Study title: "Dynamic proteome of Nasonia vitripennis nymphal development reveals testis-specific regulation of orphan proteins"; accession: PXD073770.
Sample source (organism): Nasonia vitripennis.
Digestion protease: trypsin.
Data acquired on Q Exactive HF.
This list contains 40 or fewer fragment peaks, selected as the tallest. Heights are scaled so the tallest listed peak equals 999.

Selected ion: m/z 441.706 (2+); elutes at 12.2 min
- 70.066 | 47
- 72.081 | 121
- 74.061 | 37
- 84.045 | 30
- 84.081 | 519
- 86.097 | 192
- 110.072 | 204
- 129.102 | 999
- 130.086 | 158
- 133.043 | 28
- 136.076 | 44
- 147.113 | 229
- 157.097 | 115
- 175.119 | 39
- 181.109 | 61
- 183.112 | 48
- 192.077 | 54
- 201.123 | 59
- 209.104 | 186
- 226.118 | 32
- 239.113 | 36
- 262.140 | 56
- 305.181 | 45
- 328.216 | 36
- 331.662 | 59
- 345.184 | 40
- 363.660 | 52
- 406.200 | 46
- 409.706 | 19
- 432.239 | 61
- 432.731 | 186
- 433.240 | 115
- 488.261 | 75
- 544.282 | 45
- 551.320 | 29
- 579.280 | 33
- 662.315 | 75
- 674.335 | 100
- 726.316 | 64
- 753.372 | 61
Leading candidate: GVM[Oxidation]M[Oxidation]AVDK
Match probability: 99%
Not ruled out: n/a
Mods: oxidation on M3 and oxidation on M4; Formula: C35H63N9O13S2; Monoisotopic mass: 881.3987 Da; Intensity explained: 58%; Backbone bonds with an ion: 5 of 7; Protein's organism: Nasonia vitripennis; Measured neutral mass: 881.397 Da; Order not shown by the fragments: G1-V2, A5-V6
Assigned peaks:
147.113  y(1)
262.140  y(2)
432.239  y(4)
579.280  y(5)
726.316  y(6)
363.660  y(6)++
157.097  b(2)
130.086  y(1)-NH3
662.315  y(6)-CH4SO
331.662  y(6)-CH4SO++
129.102  a(2)
409.706  precursor-CH4SO++
72.081  immonium V
84.081  immonium K-NH3